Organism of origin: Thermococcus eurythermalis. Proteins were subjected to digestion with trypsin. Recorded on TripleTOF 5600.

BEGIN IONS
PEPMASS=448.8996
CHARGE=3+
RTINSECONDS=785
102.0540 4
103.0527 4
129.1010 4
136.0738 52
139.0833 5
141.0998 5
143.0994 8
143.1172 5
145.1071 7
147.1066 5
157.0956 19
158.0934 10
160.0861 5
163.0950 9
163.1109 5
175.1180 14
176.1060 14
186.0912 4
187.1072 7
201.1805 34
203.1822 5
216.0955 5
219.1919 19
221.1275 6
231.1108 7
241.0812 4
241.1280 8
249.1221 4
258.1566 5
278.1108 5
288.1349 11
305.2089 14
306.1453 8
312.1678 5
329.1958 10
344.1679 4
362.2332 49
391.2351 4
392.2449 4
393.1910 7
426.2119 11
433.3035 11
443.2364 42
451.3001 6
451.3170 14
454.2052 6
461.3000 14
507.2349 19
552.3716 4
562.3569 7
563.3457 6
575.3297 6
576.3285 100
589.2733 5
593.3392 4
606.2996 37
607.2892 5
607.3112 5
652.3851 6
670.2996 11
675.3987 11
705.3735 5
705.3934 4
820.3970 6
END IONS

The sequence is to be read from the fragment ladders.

Converting the precursor at m/z 448.8996 (3+) to neutral mass gives 1343.677 Da.

y ions: C-terminus first, starting mass water plus a proton (19.018):
y1 175.1180: +156.1002 = R
y3 393.1910: +218.0730 = perhaps A + M(+15.99), or M + S (order unknown)
y4 507.2349: +114.0439 = N
y5 670.2996: +163.0647 = Y
MH+ exceeds the last y ion by 674.38, corresponding to an unread stretch

b series, N-terminal residue first, counted from a proton (1.007):
b1 362.2332: +361.2259 = G with the terminal +304.21
b2 461.3000: +99.0668 = V
b3 576.3285: +115.0285 = D
b4 675.3987: +99.0702 = V

Result: [+304.2054]-GVDVYN<gap 218.0730>R, incomplete where a mass is shown.

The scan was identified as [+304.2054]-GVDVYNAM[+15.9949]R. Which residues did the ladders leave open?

AM[+15.9949] weighs 218.073, for the gap of 218.0730.
Peptide mass: 1343.681 Da (calculated).

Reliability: 0.99
Peak assignments:
  576.3285 b3
  136.0738 immonium Y
  362.2332 b1
  443.2364 y4-CH4SO
  606.2996 y5-CH4SO
  507.2349 y4
  461.3000 b2
  175.1180 y1
  433.3035 a2
  675.3987 b4
  670.2996 y5
  158.0934 y1-NH3
  393.1910 y3
  820.3970 y7-CH4SO
  258.1566 y2-CH4SO